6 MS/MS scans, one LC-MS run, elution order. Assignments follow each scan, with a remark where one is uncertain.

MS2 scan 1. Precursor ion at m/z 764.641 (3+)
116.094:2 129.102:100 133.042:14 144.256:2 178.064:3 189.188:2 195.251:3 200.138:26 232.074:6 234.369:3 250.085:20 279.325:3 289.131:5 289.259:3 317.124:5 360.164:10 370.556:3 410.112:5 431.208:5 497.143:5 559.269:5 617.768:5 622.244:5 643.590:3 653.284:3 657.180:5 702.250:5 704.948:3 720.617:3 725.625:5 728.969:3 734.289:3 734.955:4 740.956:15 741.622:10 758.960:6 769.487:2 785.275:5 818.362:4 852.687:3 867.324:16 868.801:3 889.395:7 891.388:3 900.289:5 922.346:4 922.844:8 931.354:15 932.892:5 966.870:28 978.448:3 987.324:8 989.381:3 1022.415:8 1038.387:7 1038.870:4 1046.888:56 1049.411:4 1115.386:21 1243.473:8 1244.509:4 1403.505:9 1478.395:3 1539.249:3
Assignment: AKC[Carbamidomethyl]AQGC[Carbamidomethyl]IC[Carbamidomethyl]KGASDKC[Carbamidomethyl]SC[Carbamidomethyl]C[Carbamidomethyl]A [very strong, 99%]
Modified residues: carbamidomethylation on C3, carbamidomethylation on C7, carbamidomethylation on C9, carbamidomethylation on C16, carbamidomethylation on C18 and carbamidomethylation on C19
Intensity explained: 63%
Order taken from the database: G6-I8, C19-A20
Explained peaks:
- imm(C(cam)), 133.04
- b2, 200.14
- y2-H2O, 232.07
- y2, 250.09
- internal KC[Carbamidomethyl], 289.13
- b3, 360.16
- y3, 410.11
- b4, 431.21
- y4, 497.14
- b5, 559.27
- b11(2+), 617.77
- y11(2+), 622.24
- b12(2+), 653.28
- y5, 657.18
- y12(2+), 702.25
- y19(3+), 740.96
- parent-NH3(3+), 758.96
- y6, 785.28
- b15(2+), 818.36
- y15(2+), 867.32
- b8, 889.40
- y7, 900.29
- y16-H2O(2+), 922.35
- y16-NH3(2+), 922.84
- y16(2+), 931.35
- b17-H2O(2+), 932.89
- y17(2+), 966.87
- y8, 987.32
- y18-NH3(2+), 1038.39
- y18(2+), 1046.89
- b9, 1049.41
- y10, 1115.39
- y11, 1243.47
- y12, 1403.51

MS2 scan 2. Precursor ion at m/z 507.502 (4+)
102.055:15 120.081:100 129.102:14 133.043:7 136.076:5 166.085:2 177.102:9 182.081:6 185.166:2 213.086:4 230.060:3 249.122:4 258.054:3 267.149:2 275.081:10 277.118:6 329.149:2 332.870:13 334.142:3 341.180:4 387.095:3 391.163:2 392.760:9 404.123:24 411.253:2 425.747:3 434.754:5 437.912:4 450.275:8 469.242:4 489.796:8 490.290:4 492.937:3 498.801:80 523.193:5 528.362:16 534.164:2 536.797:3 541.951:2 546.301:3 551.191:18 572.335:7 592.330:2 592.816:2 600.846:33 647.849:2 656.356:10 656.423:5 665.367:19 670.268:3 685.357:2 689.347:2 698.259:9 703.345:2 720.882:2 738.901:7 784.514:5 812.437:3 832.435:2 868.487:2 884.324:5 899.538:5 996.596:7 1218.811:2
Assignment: C[Carbamidomethyl]NEFFEGFPDKQPRKK [very strong, 99%]
Modified residues: carbamidomethylation on C1
Intensity explained: 87%
Order taken from the database: C1-N2, P13-K16
Explained peaks:
- imm(E), 102.06
- imm(F), 120.08
- y1-H2O, 129.10
- a1, 133.04
- internal PD, 213.09
- internal EF-CO, 249.12
- b2-NH3, 258.05
- b2, 275.08
- internal EF, 277.12
- y8(3+), 332.87
- internal FEG, 334.14
- internal PDK, 341.18
- b3-NH3, 387.10
- internal NEF, 391.16
- y6(2+), 392.76
- b3, 404.12
- y7(2+), 450.28
- internal PDKQ, 469.24
- y8-H2O(2+), 489.80
- y8-NH3(2+), 490.29
- y12(3+), 492.94
- y8(2+), 498.80
- a4, 523.19
- y4, 528.36
- b4-NH3, 534.16
- b4, 551.19
- y9(2+), 572.34
- y10-NH3(2+), 592.33
- y10(2+), 600.85
- y11-H2O(2+), 656.36
- y5, 656.42
- y11(2+), 665.37
- a5, 670.27
- b5, 698.26
- y12(2+), 738.90
- y6, 784.51
- y13(2+), 812.44
- b7, 884.32
- y7, 899.54
- y8, 996.60

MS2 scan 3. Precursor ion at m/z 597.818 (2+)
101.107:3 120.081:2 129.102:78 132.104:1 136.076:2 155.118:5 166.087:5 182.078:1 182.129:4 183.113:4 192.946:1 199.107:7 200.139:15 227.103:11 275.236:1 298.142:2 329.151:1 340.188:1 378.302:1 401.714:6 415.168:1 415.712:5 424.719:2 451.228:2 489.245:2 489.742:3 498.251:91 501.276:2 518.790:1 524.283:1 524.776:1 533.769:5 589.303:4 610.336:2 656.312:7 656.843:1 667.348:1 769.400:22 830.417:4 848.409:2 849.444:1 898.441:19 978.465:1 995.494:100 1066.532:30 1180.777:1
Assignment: KAPEINRGYF [very strong, 99%]
Modified residues: none
Intensity explained: 74%
Order taken from the database: N6-G8
Explained peaks:
- a1, 101.11
- imm(F), 120.08
- imm(Y), 136.08
- y1, 166.09
- b2-H2O, 182.13
- b2-NH3, 183.11
- internal PE-CO, 199.11
- b2, 200.14
- internal PE, 227.10
- internal APE, 298.14
- y2, 329.15
- internal PEI, 340.19
- y8-H2O(2+), 489.25
- y8-NH3(2+), 489.74
- y8(2+), 498.25
- y9(2+), 533.77
- parent-NH3(2+), 589.30
- y5, 656.31
- internal PEINRG, 667.35
- y6, 769.40
- y7, 898.44
- y8-NH3, 978.47
- y8, 995.49
- y9, 1066.53

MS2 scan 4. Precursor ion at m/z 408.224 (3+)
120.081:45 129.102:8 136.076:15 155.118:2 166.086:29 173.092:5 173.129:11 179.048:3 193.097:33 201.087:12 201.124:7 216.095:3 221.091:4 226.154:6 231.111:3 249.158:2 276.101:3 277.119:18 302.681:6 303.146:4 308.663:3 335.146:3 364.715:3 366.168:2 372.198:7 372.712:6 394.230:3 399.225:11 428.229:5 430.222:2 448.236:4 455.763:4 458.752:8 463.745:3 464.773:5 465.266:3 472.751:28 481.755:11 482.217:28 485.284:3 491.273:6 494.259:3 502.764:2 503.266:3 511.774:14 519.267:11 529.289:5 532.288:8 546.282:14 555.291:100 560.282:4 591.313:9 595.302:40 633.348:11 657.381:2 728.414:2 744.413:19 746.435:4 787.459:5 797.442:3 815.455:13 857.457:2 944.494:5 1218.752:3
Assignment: LSQRFPKAEF [very strong, 99%]
Modified residues: none
Intensity explained: 49%
Order taken from the database: Q3-R4
Explained peaks:
- imm(F), 120.08
- y1, 166.09
- internal AE-CO, 173.09
- a2, 173.13
- internal AE, 201.09
- b2, 201.12
- internal PK, 226.15
- y2-H2O, 277.12
- y3, 366.17
- internal SQR, 372.20
- b8-H2O(2+), 455.76
- b8(2+), 464.77
- b4, 485.28
- y4, 494.26
- y8-H2O(2+), 502.76
- y8-NH3(2+), 503.27
- y8(2+), 511.77
- internal SQRF, 519.27
- b9(2+), 529.29
- y9-H2O(2+), 546.28
- y9(2+), 555.29
- y5, 591.31

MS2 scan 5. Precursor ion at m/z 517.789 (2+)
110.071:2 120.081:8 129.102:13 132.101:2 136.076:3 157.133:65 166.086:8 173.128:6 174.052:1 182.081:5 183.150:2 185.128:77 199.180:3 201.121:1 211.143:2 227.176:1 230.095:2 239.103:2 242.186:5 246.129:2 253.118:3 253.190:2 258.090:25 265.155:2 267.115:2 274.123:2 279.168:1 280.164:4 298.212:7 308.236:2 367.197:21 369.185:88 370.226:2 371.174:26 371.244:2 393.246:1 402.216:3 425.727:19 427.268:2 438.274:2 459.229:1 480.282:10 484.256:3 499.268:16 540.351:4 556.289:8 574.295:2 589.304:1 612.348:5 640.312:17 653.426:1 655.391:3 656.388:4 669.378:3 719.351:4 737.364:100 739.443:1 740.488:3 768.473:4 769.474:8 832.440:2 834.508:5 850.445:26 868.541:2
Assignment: AIIPC[Carbamidomethyl]IKGY [weak, 50%]; AILPC[Carbamidomethyl]IKGY [weak, 50%]
Explained peaks (top candidate):
- imm(Y), 136.08
- a2, 157.13
- y1, 182.08
- internal IP-CO, 183.15
- b2, 185.13
- internal II-CO, 199.18
- internal IP, 211.14
- internal II, 227.18
- internal PC[Carbamidomethyl]-CO, 230.10
- y2, 239.10
- internal IK, 242.19
- internal C[Carbamidomethyl]I-CO, 246.13
- internal PC[Carbamidomethyl], 258.09
- internal C[Carbamidomethyl]I, 274.12
- b3, 298.21
- y3, 367.20
- y6(2+), 369.19
- internal IPC[Carbamidomethyl], 371.17
- internal C[Carbamidomethyl]IK, 402.22
- y7(2+), 425.73
- y4, 480.28
- internal IIPC[Carbamidomethyl], 484.26
- internal PC[Carbamidomethyl]IK, 499.27
- internal PC[Carbamidomethyl]IKG, 556.29
- y5, 640.31
- y6, 737.36
- y7, 850.45

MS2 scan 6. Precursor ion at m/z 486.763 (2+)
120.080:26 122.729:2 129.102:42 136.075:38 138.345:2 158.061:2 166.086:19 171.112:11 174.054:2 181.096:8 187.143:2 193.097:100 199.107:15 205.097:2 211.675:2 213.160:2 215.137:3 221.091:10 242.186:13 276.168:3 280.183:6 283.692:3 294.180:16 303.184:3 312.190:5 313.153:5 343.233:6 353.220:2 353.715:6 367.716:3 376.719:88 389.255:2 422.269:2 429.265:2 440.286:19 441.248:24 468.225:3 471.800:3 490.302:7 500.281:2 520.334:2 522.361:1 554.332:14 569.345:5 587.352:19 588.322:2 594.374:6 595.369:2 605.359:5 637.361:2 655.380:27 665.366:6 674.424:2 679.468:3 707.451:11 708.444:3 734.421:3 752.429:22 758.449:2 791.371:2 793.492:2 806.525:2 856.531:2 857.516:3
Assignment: GYPTIKFF [very strong, 99%]
Modified residues: none
Intensity explained: 77%
Order taken from the database: G1-Y2
Explained peaks:
- imm(F), 120.08
- imm(Y), 136.08
- y1, 166.09
- internal PT-CO, 171.11
- internal PT-H2O, 181.10
- internal TI-CO, 187.14
- a2, 193.10
- internal PT, 199.11
- internal TI, 215.14
- b2, 221.09
- internal IK, 242.19
- internal KF, 276.17
- internal PTI-H2O, 294.18
- internal PTI, 312.19
- y2, 313.15
- internal TIK, 343.23
- y6-H2O(2+), 367.72
- y6(2+), 376.72
- internal IKF, 389.26
- internal PTIK, 440.29
- y3, 441.25
- internal TIKF, 490.30
- y4, 554.33
- internal PTIKF, 587.35
- y5, 655.38
- y6-H2O, 734.42
- y6, 752.43

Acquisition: The sample was obtained from Homo sapiens. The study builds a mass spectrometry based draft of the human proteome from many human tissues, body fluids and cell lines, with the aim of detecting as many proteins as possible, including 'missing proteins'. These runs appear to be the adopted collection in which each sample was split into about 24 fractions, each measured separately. Precursors were fragmented using HCD.